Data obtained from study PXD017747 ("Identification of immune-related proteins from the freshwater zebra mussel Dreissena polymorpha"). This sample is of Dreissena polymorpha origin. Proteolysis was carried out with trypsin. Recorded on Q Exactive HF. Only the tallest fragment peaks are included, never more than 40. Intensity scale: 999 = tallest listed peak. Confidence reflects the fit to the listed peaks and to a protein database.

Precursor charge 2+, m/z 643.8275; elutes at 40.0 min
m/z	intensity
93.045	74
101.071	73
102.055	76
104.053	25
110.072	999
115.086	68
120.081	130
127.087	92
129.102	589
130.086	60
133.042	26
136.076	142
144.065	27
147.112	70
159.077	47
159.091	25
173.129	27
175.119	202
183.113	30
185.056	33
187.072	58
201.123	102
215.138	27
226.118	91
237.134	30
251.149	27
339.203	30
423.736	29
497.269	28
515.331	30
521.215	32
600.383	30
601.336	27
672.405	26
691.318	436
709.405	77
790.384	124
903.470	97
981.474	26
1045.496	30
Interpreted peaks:
175.119: y1+
691.318: y6+
790.384: y7+
903.470: y8+
159.077: b2+
497.269: b5+
339.203: internal-PQL
101.071: Imm-Q
133.042: Imm-C(cam)
What it could be:
1) TGPQLVPSATC[Carbamidomethyl]R	very likely, 90%
Mods: carbamidomethylation on C11
Elemental formula: C53H91N17O18S
Calculated monoisotopic mass: 1285.6449 Da
Mass error: -3.4 ppm
Explained intensity: 25%
Cleavages seen: 5 of 11
From protein: Calx-beta domain-containing protein (DPMN_033043, A0A9D4M330)
Position in protein: 656-667
Taxon: Dreissena polymorpha
Observed mass: 1285.640 Da